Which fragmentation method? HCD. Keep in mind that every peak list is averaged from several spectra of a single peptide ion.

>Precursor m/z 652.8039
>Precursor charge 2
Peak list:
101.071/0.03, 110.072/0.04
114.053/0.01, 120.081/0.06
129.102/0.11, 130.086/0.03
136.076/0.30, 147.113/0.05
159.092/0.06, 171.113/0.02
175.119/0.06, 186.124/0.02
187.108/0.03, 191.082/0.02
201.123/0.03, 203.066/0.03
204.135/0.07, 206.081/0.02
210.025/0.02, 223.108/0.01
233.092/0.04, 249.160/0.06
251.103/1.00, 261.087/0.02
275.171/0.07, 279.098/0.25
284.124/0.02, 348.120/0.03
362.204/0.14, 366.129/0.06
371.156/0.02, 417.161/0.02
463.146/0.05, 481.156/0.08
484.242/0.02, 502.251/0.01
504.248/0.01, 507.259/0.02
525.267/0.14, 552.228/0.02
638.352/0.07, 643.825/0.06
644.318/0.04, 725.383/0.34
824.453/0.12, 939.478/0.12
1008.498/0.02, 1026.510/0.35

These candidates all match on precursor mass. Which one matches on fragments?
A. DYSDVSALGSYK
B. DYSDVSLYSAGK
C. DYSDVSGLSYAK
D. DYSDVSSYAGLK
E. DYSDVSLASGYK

DYSDVSLYSAGK, labeled B. Count of matched b and y ions: 9 for A, 13 for B, 9 for C, 9 for D and 10 for E.

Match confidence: very strong, 99%
Fragment matches: 251.103 is a2+, 1026.510 is y10+, 725.383 is y7+, 136.076 is Y immonium, 279.098 is b2+, 362.204 is y4+, 525.267 is y5+, 824.453 is y8+, 939.478 is y9+, 129.102 is y1-H2O+, 481.156 is b4+, 204.135 is y2+, 638.352 is y6+, 275.171 is y3+, 366.129 is b3+, 147.113 is y1+, 463.146 is b4-H2O+, 130.086 is y1-NH3+, 201.123 is internal SL, 348.120 is b3-H2O+, 203.066 is internal SD, 187.108 is y2-NH3+, 1008.498 is y10-H2O+, 507.259 is y5-H2O+, 261.087 is b2-H2O+, 186.124 is y2-H2O+